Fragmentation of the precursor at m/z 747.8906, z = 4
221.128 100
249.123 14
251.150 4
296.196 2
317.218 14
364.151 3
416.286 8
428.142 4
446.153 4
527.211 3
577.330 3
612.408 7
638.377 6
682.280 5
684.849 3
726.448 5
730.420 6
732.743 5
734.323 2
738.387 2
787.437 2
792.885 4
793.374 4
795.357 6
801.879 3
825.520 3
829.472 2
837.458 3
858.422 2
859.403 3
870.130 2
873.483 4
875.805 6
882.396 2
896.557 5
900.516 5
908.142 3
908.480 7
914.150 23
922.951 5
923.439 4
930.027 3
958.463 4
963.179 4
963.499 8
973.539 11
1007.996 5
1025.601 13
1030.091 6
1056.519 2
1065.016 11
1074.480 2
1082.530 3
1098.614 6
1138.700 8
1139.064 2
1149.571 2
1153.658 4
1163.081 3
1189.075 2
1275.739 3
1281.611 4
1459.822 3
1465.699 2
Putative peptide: TFDDNTVHLSLTANPSHLEAVNPVVLGK
Reliability: secure
Next best: none close
Elemental formula: C132H210N36O43
Calculated monoisotopic mass: 2987.5352 Da
Share of listed intensity explained: 70%
Bond coverage: 20 of 27
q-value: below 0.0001
Neutral mass: 2987.533 Da
Stretches of unproven order: N5-V7, T12-A13, P15-S16, P23-V24, L26-K28
Fragment matches:
  221.128 a2
  249.123 b2
  251.150 internal HL
  296.196 internal PVV
  317.218 y3
  364.151 b3
  416.286 y4
  446.153 internal DDNT
  612.408 y6
  638.377 y12²⁺
  726.448 y7
  730.420 y14²⁺
  732.743 y21³⁺
  787.437 y15²⁺
  825.520 y8
  837.458 y24³⁺
  858.422 b24³⁺
  873.483 y17²⁺
  875.805 y25³⁺
  896.557 y9
  914.150 y26³⁺
  930.027 y18²⁺
  963.179 y27³⁺
  973.539 y19²⁺
  1025.601 y10
  1030.091 y20²⁺
  1082.530 b20²⁺
  1098.614 y21²⁺
  1138.700 y11
  1189.075 b22²⁺
  1275.739 y12
  1459.822 y14

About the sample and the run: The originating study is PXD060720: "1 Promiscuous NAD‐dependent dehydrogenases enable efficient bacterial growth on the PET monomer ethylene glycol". The sample was prepared from Paracoccus denitrificans SD1. Conditions of this sample: material: cells. Digestion of the proteins employed trypsin. Setup: Orbitrap Exploris 480, HCD.